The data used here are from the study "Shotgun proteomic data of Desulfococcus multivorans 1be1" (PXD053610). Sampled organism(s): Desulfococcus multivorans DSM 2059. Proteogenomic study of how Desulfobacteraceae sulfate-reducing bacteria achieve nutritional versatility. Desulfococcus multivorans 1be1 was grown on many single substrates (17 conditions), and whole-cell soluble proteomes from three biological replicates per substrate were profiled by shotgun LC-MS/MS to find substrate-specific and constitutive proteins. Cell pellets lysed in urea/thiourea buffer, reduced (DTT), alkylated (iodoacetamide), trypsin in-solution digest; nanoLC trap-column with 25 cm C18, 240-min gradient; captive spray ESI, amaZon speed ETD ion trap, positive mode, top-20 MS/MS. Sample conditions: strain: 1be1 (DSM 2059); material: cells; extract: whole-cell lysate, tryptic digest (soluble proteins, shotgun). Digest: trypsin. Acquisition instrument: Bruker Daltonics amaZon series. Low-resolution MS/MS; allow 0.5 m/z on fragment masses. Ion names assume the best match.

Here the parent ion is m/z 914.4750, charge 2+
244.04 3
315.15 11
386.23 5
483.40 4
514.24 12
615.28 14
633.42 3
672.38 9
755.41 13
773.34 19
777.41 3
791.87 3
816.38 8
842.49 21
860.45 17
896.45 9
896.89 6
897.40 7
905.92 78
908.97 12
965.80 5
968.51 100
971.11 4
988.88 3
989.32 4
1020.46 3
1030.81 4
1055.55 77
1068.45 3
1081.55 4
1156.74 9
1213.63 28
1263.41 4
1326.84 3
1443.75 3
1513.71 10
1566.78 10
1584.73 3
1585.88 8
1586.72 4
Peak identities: 244.04: y2; 315.15: y3; 386.23: y4; 514.24: y6; 615.28: b6; 672.38: b7; 755.41: b8-H2O; 773.34: b8; 842.49: b9-H2O; 860.45: b9; 905.92: precursor-H2O²⁺; 968.51: y10; 1055.55: y11; 1156.74: y12; 1213.63: y13; 1326.84: y14; 1513.71: b16; 1566.78: b17-H2O; 1584.73: b17
ID: MDLAALGTSPDEIGAAAPK, probability 0.99
Modifications: none; Bonds covered: 9 of 18; Protein match: Electron transfer flavoprotein alpha/beta-subunit (dsmv_2378, S7TTR5); Residues: 202-220; Taxon: Desulfococcus multivorans; Neutral mass: 1826.935 Da